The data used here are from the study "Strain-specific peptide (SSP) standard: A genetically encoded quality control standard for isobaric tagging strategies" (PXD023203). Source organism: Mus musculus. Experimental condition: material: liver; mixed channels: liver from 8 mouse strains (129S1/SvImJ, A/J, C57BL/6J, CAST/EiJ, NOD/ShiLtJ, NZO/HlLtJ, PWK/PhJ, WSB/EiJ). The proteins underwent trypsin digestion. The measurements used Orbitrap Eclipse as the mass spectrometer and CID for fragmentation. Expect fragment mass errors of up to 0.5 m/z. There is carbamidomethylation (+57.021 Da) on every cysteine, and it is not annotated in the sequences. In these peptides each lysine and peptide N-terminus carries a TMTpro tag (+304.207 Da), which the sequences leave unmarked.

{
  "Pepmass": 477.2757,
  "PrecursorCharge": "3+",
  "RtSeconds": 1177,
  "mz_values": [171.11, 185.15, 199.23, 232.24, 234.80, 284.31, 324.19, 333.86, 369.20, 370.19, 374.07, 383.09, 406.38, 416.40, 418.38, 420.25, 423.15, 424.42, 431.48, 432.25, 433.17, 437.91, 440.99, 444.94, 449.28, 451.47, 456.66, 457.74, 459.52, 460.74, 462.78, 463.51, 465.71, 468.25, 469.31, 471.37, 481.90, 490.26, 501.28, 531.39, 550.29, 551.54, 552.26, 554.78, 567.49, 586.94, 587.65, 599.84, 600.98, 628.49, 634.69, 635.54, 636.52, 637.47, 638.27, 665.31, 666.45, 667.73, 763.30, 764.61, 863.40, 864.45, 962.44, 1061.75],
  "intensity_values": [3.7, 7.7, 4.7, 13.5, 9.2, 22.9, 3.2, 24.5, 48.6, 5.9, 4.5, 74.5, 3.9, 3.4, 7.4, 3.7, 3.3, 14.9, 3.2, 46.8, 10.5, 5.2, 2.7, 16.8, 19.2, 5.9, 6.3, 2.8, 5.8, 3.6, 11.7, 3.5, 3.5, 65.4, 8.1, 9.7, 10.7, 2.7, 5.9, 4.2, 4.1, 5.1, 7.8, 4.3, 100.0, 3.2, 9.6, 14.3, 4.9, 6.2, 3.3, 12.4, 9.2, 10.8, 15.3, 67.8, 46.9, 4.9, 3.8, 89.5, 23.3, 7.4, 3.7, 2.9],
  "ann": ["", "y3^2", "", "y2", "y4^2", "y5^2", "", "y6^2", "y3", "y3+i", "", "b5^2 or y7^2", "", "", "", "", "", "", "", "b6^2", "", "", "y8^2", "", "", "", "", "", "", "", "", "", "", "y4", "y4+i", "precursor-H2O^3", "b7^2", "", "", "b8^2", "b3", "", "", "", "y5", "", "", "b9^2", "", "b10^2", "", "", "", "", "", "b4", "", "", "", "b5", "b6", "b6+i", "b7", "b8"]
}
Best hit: SASDVVVVHGR, 0.99
Mods: only the fixed ones; Monoisotopic mass: 1428.8010 Da; Precursor error: +3.0 ppm; Matched intensity: 69%; Neutral mass: 1428.805 Da